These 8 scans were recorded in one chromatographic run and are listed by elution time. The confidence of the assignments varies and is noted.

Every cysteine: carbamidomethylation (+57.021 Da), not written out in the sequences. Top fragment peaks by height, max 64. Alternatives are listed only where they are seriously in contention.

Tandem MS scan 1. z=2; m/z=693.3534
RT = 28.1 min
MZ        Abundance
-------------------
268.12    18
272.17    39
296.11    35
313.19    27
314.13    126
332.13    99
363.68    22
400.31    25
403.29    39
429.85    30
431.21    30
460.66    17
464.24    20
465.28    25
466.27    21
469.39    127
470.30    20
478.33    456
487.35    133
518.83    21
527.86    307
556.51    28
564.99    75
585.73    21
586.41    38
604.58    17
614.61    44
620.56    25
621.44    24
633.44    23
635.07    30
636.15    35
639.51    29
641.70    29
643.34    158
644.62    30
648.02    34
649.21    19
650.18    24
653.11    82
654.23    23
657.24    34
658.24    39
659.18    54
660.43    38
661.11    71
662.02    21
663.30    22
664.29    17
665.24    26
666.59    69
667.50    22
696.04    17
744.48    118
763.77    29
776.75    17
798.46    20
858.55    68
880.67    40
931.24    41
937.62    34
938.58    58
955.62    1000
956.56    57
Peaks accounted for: 272.17 y2 +PR, 400.31 y3 +K, 487.35 y4 +S, 586.41 y5 +V, 643.34 y6 +G, 744.48 y7 +T, 858.55 y8 +N, 955.62 y9 +P, 478.33 y9^2+, 527.86 y10^2+ +V, 332.13 b3 +[Formyl]-STD, 431.21 b4 +V, 937.62 y9-H2O, 938.58 y9-NH3, 314.13 b3-H2O, 403.29 a4, 469.39 y4-H2O or y9-H2O^2+, 956.56 y9 isotope
Plausible peptides:
1. [Formyl]-STDVPNTGVSKPR | 0.75
2. S[Formyl]TDVPNTGVSKPR | 0.10
3. ST[Formyl]DVPNTGVSKPR | 0.05
These differ only in where the modification sits.
Measured neutral mass: 1384.692 Da

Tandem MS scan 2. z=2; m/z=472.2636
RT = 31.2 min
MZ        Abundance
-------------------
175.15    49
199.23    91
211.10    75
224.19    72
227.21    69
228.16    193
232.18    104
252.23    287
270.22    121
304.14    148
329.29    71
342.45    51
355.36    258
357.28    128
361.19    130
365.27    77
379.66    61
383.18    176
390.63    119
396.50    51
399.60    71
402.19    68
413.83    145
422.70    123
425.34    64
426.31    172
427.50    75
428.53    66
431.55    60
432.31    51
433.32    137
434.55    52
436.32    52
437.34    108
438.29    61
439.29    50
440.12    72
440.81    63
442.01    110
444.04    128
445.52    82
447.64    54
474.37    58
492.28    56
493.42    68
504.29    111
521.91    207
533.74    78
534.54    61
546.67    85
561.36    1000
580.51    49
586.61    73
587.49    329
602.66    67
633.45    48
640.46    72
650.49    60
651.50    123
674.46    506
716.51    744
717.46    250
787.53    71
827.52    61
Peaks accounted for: 175.15 y1 +R, 304.14 y2 +E, 433.32 y3 +E, 504.29 y4 +A, 561.36 y5 +G, 674.46 y6 +L, 787.53 y7 +L, 270.22 b2 +K[Formyl]L, 383.18 b3 +L, 640.46 b6 +GAE, 252.23 b2-H2O, 365.27 b3-H2O, 493.42 b5-H2O, 355.36 a3
Plausible peptides:
1. K[Formyl]LLGAEER | 0.75
2. [Formyl]-KLLGAEER | 0.10
These differ only in where the modification sits.
Measured neutral mass: 942.513 Da

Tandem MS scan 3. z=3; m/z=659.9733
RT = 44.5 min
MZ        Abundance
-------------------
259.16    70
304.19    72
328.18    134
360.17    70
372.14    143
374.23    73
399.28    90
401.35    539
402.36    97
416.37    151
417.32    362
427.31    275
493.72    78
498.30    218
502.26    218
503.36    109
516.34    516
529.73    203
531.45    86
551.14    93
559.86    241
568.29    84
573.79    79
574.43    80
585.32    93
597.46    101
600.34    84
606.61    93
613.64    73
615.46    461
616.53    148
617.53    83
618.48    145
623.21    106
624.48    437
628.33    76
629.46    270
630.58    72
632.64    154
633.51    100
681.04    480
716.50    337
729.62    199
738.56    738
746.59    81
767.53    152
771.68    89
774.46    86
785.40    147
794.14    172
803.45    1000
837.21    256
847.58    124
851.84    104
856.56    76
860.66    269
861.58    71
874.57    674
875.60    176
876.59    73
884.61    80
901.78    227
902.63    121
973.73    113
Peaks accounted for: 416.37 y3 +KIR, 531.45 y4 +D, 774.46 y6 +EN, 502.26 y8^2+ +KT, 559.86 y9^2+ +D, 624.48 y10^2+ +E, 681.04 y11^2+ +L, 729.62 y12^2+ +D[Dehydrated], 794.14 y13^2+ +E, 851.84 y14^2+ +D, 568.29 y14^3+, 618.48 b5, 628.33 y5-NH3, 259.16 b2-H2O, 374.23 b3-H2O, 600.34 b5-H2O
Plausible peptides:
1. EFDED[Dehydrated]LEDKTENDKIR | 0.40
2. EFDE[Dehydrated]DLEDKTENDKIR | 0.35
3. EFD[Dehydrated]EDLEDKTENDKIR | 0.10
4. anything else | 0.15
These differ only in where the modification sits.
Measured neutral mass: 1976.898 Da

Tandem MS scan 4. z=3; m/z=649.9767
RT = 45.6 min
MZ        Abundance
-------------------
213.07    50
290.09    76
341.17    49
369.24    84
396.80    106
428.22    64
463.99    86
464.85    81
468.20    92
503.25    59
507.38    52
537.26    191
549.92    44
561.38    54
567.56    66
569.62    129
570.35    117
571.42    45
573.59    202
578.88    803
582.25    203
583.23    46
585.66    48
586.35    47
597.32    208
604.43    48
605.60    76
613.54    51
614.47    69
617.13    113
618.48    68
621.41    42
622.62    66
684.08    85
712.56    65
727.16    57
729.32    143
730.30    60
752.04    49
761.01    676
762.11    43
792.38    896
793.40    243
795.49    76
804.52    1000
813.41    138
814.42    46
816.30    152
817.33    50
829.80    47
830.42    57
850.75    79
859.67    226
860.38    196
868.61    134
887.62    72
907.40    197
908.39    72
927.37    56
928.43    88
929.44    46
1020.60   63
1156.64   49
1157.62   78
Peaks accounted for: 290.09 y2 +DR, 582.25 y4 +YE, 792.38 y6 +PI, 907.40 y7 +D, 1020.60 y8 +I, 1157.62 y9 +H, 712.56 y11^2+ +EH, 761.01 y12^2+ +P, 804.52 y13^2+ +S, 868.61 y14^2+ +Q, 617.13 y15^3+ +L, 213.07 b2 +[Formyl]-AL, 341.17 b3 +Q, 428.22 b4 +S, 928.43 b8, 1156.64 b10 +ID, 578.88 b10^2+, 684.08 b12^2+ +PI, 829.80 b14^2+ +YE, 887.62 b15^2+ +D, 859.67 y14-H2O^2+, 583.23 y4 isotope, 793.40 y6 isotope, 908.39 y7 isotope, 929.44 b8 isotope
Plausible peptides:
1. [Formyl]-ALQSPEHHIDPIYEDR | 0.80
2. anything else | 0.20
Measured neutral mass: 1946.908 Da

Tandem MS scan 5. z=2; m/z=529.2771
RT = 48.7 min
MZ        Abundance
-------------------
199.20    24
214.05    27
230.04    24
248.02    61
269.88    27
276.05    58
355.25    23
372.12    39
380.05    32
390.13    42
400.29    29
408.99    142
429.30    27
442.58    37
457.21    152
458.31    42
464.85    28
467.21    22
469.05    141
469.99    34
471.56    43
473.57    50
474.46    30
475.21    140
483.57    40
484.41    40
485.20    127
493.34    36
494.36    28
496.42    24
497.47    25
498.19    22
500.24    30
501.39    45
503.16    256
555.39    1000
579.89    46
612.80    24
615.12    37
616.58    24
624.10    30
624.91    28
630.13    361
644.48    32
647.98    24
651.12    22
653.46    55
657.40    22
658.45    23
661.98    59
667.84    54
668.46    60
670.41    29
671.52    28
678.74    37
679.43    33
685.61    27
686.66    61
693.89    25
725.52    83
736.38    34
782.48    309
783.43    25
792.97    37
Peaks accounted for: 458.31 y4, 555.39 y5 +P, 668.46 y6 +I, 725.52 y7 +G, 782.48 y8 +G, 276.05 b2 +N[Deamidated]C, 390.13 b4 +GG, 503.16 b5 +I, 372.12 b4-H2O, 485.20 b5-H2O, 248.02 a2, 475.21 a5, 783.43 y8 isotope
Plausible peptides:
1. N[Deamidated]CGGIPALVR | 0.99
Mods: deamidation on N1; Molecular formula: C44H76N14O14S; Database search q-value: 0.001; Measured neutral mass: 1056.540 Da

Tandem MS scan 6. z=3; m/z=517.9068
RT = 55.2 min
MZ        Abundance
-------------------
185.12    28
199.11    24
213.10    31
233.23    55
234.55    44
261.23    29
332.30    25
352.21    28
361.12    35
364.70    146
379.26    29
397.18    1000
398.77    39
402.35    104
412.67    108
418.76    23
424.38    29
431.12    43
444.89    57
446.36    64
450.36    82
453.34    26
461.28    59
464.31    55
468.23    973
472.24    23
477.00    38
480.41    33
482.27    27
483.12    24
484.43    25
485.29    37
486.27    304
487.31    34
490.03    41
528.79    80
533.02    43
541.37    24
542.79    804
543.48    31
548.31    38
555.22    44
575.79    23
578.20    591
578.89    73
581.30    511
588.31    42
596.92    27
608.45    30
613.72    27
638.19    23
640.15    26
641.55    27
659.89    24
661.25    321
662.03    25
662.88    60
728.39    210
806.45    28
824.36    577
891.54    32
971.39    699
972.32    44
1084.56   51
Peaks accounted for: 213.10 y2 +GH, 397.18 y4 +PS, 199.11 y4^2+, 468.23 y5 +A, 581.30 y6 +I, 728.39 y7 +F, 364.70 y7^2+, 891.54 y8 +Y, 446.36 y8^2+, 662.88 y11^2+ +CCL, 548.31 b4, 661.25 b5 +L, 824.36 b6 +Y, 412.67 b6^2+, 971.39 b7 +F, 486.27 b7^2+, 1084.56 b8 +I, 542.79 b8^2+, 578.20 b9^2+ +A, 379.26 y4-H2O, 972.32 b7 isotope
Plausible peptides:
1. VQCCLYFIAPSGH | 0.99
Mods: only the fixed ones; Molecular formula: C69H102N18O19S2; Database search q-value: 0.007; Measured neutral mass: 1550.699 Da; Peptide ends: one end was not made by the enzyme

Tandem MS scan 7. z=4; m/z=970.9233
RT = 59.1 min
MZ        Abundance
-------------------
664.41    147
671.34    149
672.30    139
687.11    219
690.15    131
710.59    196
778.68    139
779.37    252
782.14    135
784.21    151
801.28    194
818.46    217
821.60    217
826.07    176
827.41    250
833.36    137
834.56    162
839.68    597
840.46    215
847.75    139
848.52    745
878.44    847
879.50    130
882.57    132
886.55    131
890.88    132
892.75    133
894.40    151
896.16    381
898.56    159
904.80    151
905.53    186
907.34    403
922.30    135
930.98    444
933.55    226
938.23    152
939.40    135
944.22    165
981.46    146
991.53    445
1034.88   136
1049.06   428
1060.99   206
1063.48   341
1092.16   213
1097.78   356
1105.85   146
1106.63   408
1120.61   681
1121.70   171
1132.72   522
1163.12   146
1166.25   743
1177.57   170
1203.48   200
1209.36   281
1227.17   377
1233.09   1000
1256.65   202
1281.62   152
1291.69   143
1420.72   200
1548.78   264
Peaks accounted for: 981.46 y9, 1281.62 y12 +GKD, 827.41 y16^2+, 907.34 y17^2+ +C, 1049.06 y20^2+ +GLL, 1106.63 y21^2+ +D, 1163.12 y22^2+ +L, 890.88 y25^3+ +TDE, 1060.99 y30^3+, 1132.72 y32^3+ +SQ, 1166.25 y33^3+ +T, 1209.36 y34^3+ +E, 1233.09 y35^3+ +A, 886.55 b9, 1034.88 b20^2+, 991.53 b29^3+, 1063.48 b31^3+ +ES, 1291.69 b25-H2O^2+
Plausible peptides:
1. LAAETSQGQHMGTDELDGLLCGEAN[Deamidated]GKDAESSGCWGK | 0.85
2. anything else | 0.15
Mods: deamidation on N25; Molecular formula: C157H246N46O63S3; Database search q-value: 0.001; Measured neutral mass: 3879.664 Da

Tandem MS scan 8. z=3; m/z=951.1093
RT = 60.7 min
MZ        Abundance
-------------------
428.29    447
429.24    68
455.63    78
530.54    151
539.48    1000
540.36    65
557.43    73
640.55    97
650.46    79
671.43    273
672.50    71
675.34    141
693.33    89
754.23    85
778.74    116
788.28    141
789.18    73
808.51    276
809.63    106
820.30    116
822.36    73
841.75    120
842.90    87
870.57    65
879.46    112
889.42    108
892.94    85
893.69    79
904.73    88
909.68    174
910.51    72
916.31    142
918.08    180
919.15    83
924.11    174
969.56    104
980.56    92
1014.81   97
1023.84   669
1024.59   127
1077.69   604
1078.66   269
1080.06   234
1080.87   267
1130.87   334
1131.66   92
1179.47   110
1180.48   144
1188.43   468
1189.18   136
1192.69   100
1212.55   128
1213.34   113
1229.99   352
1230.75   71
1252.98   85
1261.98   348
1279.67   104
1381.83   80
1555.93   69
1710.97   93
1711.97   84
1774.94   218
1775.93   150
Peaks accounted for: 428.29 y4, 557.43 y5 +E, 671.43 y6 +N, 808.51 y7 +H, 909.68 y8 +T, 455.63 y8^2+, 980.56 y9 +A, 1077.69 y10 +P, 539.48 y10^2+, 1192.69 y11 +D, 1279.67 y12 +S, 640.55 y12^2+, 1555.93 y14 +FE, 778.74 y14^2+, 892.94 y16^2+ +TK, 1023.84 y18^2+ +FN, 1080.06 y19^2+ +L, 1130.87 y20^2+ +T, 754.23 y20^3+, 1188.43 y21^2+ +D, 1261.98 y22^2+ +M[Oxidation], 693.33 b6, 1774.94 b15, 1212.55 b21^2+, 1014.81 y18-H2O^2+, 675.34 b6-H2O, 429.24 y4 isotope, 672.50 y6 isotope, 809.63 y7 isotope, 910.51 y8 isotope, 1078.66 y10 isotope, 1775.93 b15 isotope
Plausible peptides:
1. [Formyl]-STLM[Oxidation]DTLFNTKFESDPATHNEPGVR | 0.55
2. S[Formyl]TLM[Oxidation]DTLFNTKFESDPATHNEPGVR | 0.15
3. ST[Formyl]LM[Oxidation]DTLFNTKFESDPATHNEPGVR | 0.15
4. anything else | 0.15
These differ only in where the modification sits.
Measured neutral mass: 2850.306 Da

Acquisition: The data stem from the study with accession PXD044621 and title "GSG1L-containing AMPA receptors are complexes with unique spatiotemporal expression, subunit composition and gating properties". Sample from Rattus norvegicus. The study characterises AMPA receptor complexes containing the auxiliary subunit GSG1L in rat brain. GSG1L-containing complexes were affinity purified from solubilized brain membranes of wild-type rats with three anti-GSG1L antibodies, with GSG1L knockout brain as negative control, and co-purified proteins were quantified by LC-MS/MS. Affinity purification from solubilized rat brain membranes; SDS-PAGE, silver stain, lanes cut in two, in-gel trypsin digestion; nano-LC C18 reversed phase, Orbitrap Elite, positive ESI, CID top-10 data-dependent acquisition. Experimental condition: material: brain membranes; extract: affinity purified protein complexes, in-gel tryptic digest. Proteins were cut into peptides with trypsin. Instrument of acquisition: LTQ Orbitrap Elite. Low-resolution MS/MS; allow 0.5 m/z on fragment masses.